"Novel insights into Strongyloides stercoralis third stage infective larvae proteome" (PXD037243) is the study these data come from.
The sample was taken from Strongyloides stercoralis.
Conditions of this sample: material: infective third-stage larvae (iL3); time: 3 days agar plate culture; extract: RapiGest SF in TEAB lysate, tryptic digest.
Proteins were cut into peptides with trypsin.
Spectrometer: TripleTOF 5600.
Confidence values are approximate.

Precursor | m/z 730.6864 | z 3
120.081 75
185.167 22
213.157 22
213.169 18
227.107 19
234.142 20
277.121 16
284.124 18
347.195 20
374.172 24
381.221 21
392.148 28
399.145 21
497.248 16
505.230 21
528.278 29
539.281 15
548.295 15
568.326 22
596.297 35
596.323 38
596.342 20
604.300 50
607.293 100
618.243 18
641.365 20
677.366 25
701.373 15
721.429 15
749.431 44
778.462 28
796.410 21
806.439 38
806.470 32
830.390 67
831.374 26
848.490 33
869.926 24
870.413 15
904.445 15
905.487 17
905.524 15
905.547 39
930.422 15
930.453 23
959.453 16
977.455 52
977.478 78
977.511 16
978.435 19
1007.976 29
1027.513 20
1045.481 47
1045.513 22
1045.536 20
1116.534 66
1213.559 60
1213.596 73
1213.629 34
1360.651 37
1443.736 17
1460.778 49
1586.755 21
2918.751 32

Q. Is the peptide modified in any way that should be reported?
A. No.

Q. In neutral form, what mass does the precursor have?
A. 2189.037 Da, found by subtracting 1.00728 from the m/z and multiplying the difference by 3.

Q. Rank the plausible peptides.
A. VLFEDPEFPADDSSLFFSK - 99%

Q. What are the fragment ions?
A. y(11)++ = 607.293 | Imm-F = 120.081 | b(7)+ = 830.390 | y(10)+ = 1116.534 | y(11)+ = 1213.559 | b(8)+ = 977.455 | b(5)+ = 604.300 | y(9)+ = 1045.481 | y(12)+ = 1360.651 | y(4)+ = 528.278 | internal-PEF = 374.172 | y(8)+ = 930.453 | b(2)+ = 213.157 | a(2)+ = 185.167 | internal-LFED = 505.230 | y(14)+ = 1586.755 | y(2)+ = 234.142 | y(5)+ = 641.365 | internal-PAD = 284.124 | b(8)-H2O+ = 959.453

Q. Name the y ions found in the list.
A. y2, y4, y5, y8, y9, y10, y11, y12 and y14.